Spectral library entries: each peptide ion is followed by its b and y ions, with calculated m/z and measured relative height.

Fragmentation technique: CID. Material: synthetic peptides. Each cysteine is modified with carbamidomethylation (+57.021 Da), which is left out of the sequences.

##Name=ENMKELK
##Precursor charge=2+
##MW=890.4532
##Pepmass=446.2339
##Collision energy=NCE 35
# mz, Height, annotation
147.113, 1425, y(1)
244.093, 714, b(2)
252.118, 256, b(4)++
259.171, 569, y(4)++
260.197, 10000, y(2)
316.639, 1022, b(5)++
373.181, 2299, b(6)++
375.133, 1832, b(3)
381.713, 3096, y(6)++
389.239, 3635, y(3)
503.228, 1606, b(4)
517.334, 1490, y(4)
632.271, 8511, b(5)
648.375, 1176, y(5)
745.355, 2235, b(6)
762.418, 509, y(6)

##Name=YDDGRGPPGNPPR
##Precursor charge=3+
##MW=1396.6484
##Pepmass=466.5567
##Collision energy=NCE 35
# mz, Height, annotation
175.119, 219, y(1)
185.116, 341, y(3)++
242.137, 167, y(4)++
272.172, 255, y(2)
279.098, 2341, b(2)
304.127, 135, b(5)++
319.174, 255, y(6)++
332.638, 142, b(6)++
367.701, 639, y(7)++
369.224, 2288, y(3)
381.164, 1069, b(7)++
394.124, 457, b(3)
396.212, 282, y(8)++
458.201, 970, b(9)++
474.262, 224, y(9)++
483.267, 794, y(4)
502.773, 2169, y(10)++
515.223, 1443, b(10)++
540.289, 760, y(5)
560.286, 10000, y(11)++
563.749, 160, b(11)++
607.247, 315, b(5)
612.276, 154, b(12)++
617.800, 7642, y(12)++
637.342, 1333, y(6)
664.269, 222, b(6)
734.394, 47, y(7)
761.321, 164, b(7)
791.416, 76, y(8)
858.374, 16, b(8)
915.396, 103, b(9)
1029.438, 89, b(10)
1119.565, 3, y(11)

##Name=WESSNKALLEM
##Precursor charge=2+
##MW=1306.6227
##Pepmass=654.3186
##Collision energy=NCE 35
# mz, Height, annotation
279.101, 2474, y(2)
316.129, 1864, b(2)
392.185, 1698, y(3)
402.188, 88, b(7)++
403.161, 645, b(3)
453.242, 45, y(8)++
458.730, 522, b(8)++
490.193, 399, b(4)
505.269, 1263, y(4)
515.272, 1384, b(9)++
576.306, 868, y(5)
579.793, 10000, b(10)++
604.236, 1260, b(5)
704.401, 418, y(6)
732.331, 1098, b(6)
803.368, 1242, b(7)
818.444, 460, y(7)
905.476, 1031, y(8)
916.452, 4529, b(8)
992.508, 6187, y(9)
1029.536, 8369, b(9)
1121.551, 123, y(10)
1158.579, 1976, b(10)

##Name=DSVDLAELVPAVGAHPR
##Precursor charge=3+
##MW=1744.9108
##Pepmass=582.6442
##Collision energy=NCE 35
# mz, Height, annotation
175.119, 145, y(1)
203.066, 354, b(2)
205.119, 7, y(3)++
269.148, 28, y(5)++
272.172, 75, y(2)
302.135, 254, b(3)
318.682, 18, y(6)++
354.201, 42, y(7)++
402.727, 1114, y(8)++
409.231, 59, y(3)
417.162, 415, b(4)
452.262, 1382, y(9)++
480.268, 61, y(4)
508.804, 1119, y(10)++
530.246, 975, b(5)
537.289, 184, y(5)
573.325, 2527, y(11)++
601.283, 395, b(6)
608.844, 3899, y(12)++
636.358, 52, y(6)
665.385, 2393, y(13)++
707.395, 34, y(7)
722.899, 10000, y(14)++
730.325, 241, b(7)
772.433, 4783, y(15)++
786.407, 6, b(16)++
804.448, 682, y(8)
815.949, 27, y(16)++
843.409, 335, b(8)
903.516, 44, y(9)
942.478, 104, b(9)
1016.600, 17, y(10)
1110.568, 4, b(11)
1145.643, 4, y(11)
1209.636, 4, b(12)

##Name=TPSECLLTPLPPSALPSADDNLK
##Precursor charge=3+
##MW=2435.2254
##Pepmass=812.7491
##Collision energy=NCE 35
# mz, Height, annotation
245.137, 8, y(4)++
260.197, 75, y(2)
286.140, 21, b(3)
302.650, 9, y(5)++
338.169, 42, y(6)++
374.240, 25, y(3)
415.182, 22, b(4)
430.211, 753, y(8)++
486.753, 93, y(9)++
489.267, 81, y(4)
522.272, 37, y(10)++
565.788, 30, y(11)++
575.213, 113, b(5)
604.294, 177, y(5)
662.841, 10000, y(13)++
675.331, 120, y(6)
719.383, 556, y(14)++
762.363, 301, y(7)
767.909, 464, y(15)++
801.381, 1368, b(7)
859.416, 3630, y(8)
972.500, 336, y(9)
999.482, 232, b(9)
1043.537, 114, y(10)
1112.566, 529, b(10)
1119.570, 32, y(21)++
1130.569, 57, y(11)
1168.096, 12, y(22)++
1209.618, 46, b(11)
1227.622, 643, y(12)
1306.671, 96, b(12)
1324.674, 150, y(13)
1437.758, 35, y(14)
1464.740, 7, b(14)
1577.824, 12, b(15)

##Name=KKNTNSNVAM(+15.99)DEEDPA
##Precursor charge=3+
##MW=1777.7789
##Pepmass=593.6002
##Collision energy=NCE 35
# mz, Height, annotation
187.108, 2325, y(2)
257.197, 16, b(2)
293.669, 33, b(5)++
302.135, 519, y(3)
337.185, 22, b(6)++
371.240, 7, b(3)
394.206, 113, b(7)++
431.177, 57, y(4)
443.741, 951, b(8)++
472.288, 49, b(4)
479.259, 374, b(9)++
552.777, 950, b(10)++
560.220, 67, y(5)
586.331, 9, b(5)
610.290, 429, b(11)++
673.363, 18, b(6)
675.247, 927, y(6)
739.333, 1742, b(13)++
796.846, 10000, b(14)++
822.282, 191, y(7)
825.849, 32, y(15)++
845.373, 566, b(15)++
886.474, 27, b(8)
893.319, 446, y(8)
957.511, 9, b(9)
992.388, 42, y(9)
1104.547, 1, b(10)
1106.431, 11, y(10)
1193.463, 17, y(11)
1219.574, 6, b(11)
1307.506, 2, y(12)
1477.659, 1, b(13)

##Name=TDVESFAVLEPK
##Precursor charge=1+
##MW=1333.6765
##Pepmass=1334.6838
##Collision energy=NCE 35
# mz, Height, annotation
373.208, 49, y(3)
445.193, 885, b(4)
486.292, 2303, y(4)
532.225, 1306, b(5)
585.361, 2874, y(5)
656.398, 1711, y(6)
679.293, 604, b(6)
750.330, 4541, b(7)
803.466, 1697, y(7)
849.399, 5913, b(8)
890.498, 1915, y(8)
962.483, 4766, b(9)
1019.541, 780, y(9)
1091.526, 5044, b(10)
1118.609, 10000, y(10)
1233.636, 85, y(11)

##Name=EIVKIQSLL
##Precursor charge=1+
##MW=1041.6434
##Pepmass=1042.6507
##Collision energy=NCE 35
# mz, Height, annotation
332.218, 75, y(3)
342.202, 151, b(3)
460.277, 86, y(4)
470.297, 857, b(4)
573.361, 175, y(5)
583.381, 2439, b(5)
701.456, 1555, y(6)
711.440, 1643, b(6)
798.472, 1636, b(7)
800.524, 1091, y(7)
911.556, 10000, b(8)
913.608, 214, y(8)

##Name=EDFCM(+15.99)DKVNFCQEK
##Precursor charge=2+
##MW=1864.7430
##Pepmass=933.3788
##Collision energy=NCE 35
# mz, Height, annotation
276.155, 194, y(2)
392.145, 91, b(3)
404.214, 206, y(3)
521.204, 36, b(8)++
526.763, 51, y(8)++
552.176, 220, b(4)
564.245, 986, y(4)
578.226, 14, b(9)++
584.277, 31, y(9)++
657.794, 160, y(10)++
699.211, 138, b(5)
711.313, 1087, y(5)
731.775, 34, b(11)++
811.344, 4883, y(12)++
814.238, 229, b(6)
825.356, 2238, y(6)
860.326, 271, b(13)++
868.857, 172, y(13)++
924.424, 10000, y(7)
942.333, 137, b(7)
1041.402, 596, b(8)
1052.519, 1099, y(8)
1155.445, 473, b(9)
1167.546, 465, y(9)
1302.513, 443, b(10)
1314.582, 166, y(10)
1462.544, 202, b(11)
1474.612, 34, y(11)
1590.602, 156, b(12)
1719.645, 204, b(13)

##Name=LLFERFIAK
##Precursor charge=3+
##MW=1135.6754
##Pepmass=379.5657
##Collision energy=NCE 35
# mz, Height, annotation
147.113, 17, y(1)
166.121, 3, y(3)++
218.150, 23, y(2)
227.175, 925, b(2)
317.705, 63, y(5)++
330.197, 24, b(5)++
331.234, 13, y(3)
374.244, 3, b(3)
403.732, 18, b(6)++
455.761, 10000, y(7)++
478.302, 17, y(4)
495.792, 7, b(8)++
503.286, 8, b(4)
512.303, 1613, y(8)++
634.404, 4, y(5)
659.388, 4, b(5)
763.446, 2, y(6)
806.456, 5, b(6)
910.515, 1, y(7)